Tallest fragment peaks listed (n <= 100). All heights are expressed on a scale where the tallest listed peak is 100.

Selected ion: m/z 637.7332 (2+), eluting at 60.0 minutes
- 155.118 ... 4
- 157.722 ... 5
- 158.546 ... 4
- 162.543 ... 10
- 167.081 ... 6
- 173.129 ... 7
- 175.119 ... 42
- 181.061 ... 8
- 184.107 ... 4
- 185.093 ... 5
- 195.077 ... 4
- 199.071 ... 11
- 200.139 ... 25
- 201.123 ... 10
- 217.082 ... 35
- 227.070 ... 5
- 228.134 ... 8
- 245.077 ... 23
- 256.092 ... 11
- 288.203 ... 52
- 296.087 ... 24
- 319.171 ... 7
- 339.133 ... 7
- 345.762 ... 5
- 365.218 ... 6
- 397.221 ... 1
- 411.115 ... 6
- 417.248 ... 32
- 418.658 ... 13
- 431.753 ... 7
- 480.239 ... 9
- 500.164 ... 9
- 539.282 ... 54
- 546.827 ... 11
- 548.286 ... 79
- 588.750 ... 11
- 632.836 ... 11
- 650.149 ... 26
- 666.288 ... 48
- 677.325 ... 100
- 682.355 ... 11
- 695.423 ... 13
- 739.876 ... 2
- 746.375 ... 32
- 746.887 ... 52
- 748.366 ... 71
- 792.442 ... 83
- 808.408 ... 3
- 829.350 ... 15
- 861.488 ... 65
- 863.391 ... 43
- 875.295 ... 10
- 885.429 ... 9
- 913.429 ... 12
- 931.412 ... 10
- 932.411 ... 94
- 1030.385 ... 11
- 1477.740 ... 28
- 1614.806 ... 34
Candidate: DES(+79.97)DAEMELR
Chance of being right: 0.99
Lower-ranked matches: none in contention
Elemental formula: C46H76N13O25PS
Calculated monoisotopic mass: 1273.4534 Da
Mass error: -1.2 ppm
Matched intensity: 45%
Backbone bonds with an ion: 8 of 9
Measured neutral mass: 1273.452 Da
Order taken from the database: D1-E2
Peak assignments:
ion	m/z
y1	175.119
a2	217.082
b2	245.077
y2	288.203
y3	417.248
b5-H3PO4	500.164
y4	548.286
precursor-H3PO4^2	588.750
y5	677.325
y6	748.366
y7	863.391
y8-H3PO4	932.411
y8	1030.385

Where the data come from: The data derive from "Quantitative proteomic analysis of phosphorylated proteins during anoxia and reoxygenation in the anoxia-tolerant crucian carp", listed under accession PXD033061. The specimen is from Carassius carassius. Conditions of this sample: material: brain; extract: phosphopeptides (TiO2 enrichment). Proteins were cut into peptides with trypsin. Tandem mass spectra were obtained on Q Exactive.